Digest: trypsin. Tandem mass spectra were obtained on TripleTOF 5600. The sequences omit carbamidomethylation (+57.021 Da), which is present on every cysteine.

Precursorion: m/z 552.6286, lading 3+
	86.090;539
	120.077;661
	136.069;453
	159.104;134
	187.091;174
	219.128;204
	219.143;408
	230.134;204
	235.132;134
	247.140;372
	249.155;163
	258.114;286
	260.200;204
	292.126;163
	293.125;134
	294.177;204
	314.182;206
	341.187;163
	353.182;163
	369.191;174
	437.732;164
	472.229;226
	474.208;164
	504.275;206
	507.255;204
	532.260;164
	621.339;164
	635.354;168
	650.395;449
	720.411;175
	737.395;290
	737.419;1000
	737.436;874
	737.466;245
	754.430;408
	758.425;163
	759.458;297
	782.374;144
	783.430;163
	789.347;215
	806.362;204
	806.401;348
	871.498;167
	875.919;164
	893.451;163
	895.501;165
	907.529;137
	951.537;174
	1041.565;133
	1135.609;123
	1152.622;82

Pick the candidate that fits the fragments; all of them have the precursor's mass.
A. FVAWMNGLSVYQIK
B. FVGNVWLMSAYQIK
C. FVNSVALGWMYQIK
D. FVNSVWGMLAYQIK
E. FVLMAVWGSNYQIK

It's A: FVAWMNGLSVYQIK. Count of matched b and y ions: 7 for A, 2 for B, 2 for C, 2 for D and 2 for E.

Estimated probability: 0.99
Marked peaks:
247.140 → b(2)
260.200 → y(2)
650.395 → y(5)
737.419 → y(6)
789.347 → b(7)-NH3
806.362 → b(7)
907.529 → y(8)
1152.622 → y(10)